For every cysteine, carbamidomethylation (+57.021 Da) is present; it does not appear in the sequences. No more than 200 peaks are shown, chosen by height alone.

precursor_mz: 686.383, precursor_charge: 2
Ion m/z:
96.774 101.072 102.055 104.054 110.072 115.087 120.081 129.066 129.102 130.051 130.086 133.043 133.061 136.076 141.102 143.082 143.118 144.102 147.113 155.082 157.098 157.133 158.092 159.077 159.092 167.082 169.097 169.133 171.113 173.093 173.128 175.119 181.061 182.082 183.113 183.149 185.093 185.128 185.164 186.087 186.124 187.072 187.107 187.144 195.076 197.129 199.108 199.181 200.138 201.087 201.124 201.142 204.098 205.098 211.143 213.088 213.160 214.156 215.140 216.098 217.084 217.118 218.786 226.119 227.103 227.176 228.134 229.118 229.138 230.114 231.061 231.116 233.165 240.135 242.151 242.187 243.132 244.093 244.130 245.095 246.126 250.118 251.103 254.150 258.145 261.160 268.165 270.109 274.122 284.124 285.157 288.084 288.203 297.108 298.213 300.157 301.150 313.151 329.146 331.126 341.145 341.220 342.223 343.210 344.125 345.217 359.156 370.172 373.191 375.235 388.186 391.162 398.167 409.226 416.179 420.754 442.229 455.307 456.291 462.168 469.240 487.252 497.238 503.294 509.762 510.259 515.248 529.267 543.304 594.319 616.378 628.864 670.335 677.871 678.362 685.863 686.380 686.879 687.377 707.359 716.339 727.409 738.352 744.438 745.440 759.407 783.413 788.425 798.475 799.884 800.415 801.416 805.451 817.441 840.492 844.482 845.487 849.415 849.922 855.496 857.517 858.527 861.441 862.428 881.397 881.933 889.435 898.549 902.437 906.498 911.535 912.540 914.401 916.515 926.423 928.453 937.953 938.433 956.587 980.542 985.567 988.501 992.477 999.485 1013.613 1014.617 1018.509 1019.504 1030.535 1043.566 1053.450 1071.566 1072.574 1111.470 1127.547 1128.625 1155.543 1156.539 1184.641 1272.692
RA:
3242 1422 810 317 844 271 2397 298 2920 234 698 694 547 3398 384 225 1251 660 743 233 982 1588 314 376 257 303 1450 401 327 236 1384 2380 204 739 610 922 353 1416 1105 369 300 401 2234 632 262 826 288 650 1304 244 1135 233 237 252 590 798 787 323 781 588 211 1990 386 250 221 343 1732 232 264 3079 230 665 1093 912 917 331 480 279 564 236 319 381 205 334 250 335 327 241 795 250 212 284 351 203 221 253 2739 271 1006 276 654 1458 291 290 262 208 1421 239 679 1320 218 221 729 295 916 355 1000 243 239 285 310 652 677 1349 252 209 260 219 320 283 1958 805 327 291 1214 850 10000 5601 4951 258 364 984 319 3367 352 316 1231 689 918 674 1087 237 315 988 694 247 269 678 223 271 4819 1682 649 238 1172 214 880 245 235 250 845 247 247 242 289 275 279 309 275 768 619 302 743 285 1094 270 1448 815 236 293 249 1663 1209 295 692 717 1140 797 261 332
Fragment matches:
- y1, 175.119
- y2, 288.203
- y3, 375.235
- y4, 503.294
- y5, 616.378
- y6, 744.438
- y7, 857.517
- y8, 956.587
- y9, 1013.613
- y12, 1272.692
- b2, 157.098
- b3, 244.130
- b4, 359.156
- b5, 416.179
- b6, 515.248
- y1-NH3, 158.092
- y6-NH3, 727.409
- y7-NH3, 840.492
- y7-NH3^2, 420.754
- b3-H2O, 226.119
- b4-H2O, 341.145
- b5-H2O, 398.167
- b6-H2O, 497.238
- a2, 129.102
- a5, 388.186
- a6, 487.252
- prec-NH3^2, 677.871
- prec^2, 686.380
- int VLQ, 341.220
- immonium Q, 101.072
- int VLQ iso1, 342.223
- prec^2 iso1, 686.879
- prec^2 iso2, 687.377
- y6 iso1, 745.440
- y7 iso1, 858.527
- y9 iso1, 1014.617
Leading candidate: VGSDGVLQLQSIR
How sure: almost certain, 99%
PTMs: none
Calculated mass: 1370.7518 Da
Cleavages seen: 12 of 12
Observed mass: 1370.751 Da
Order not fixed by the main ion series: none

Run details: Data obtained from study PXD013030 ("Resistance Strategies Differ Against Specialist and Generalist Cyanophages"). Sample details: organism: Synechococcus; treatment: cyanophage infection. The digestion used trypsin. The fragmentation method was HCD, and the measurements were made on Q Exactive.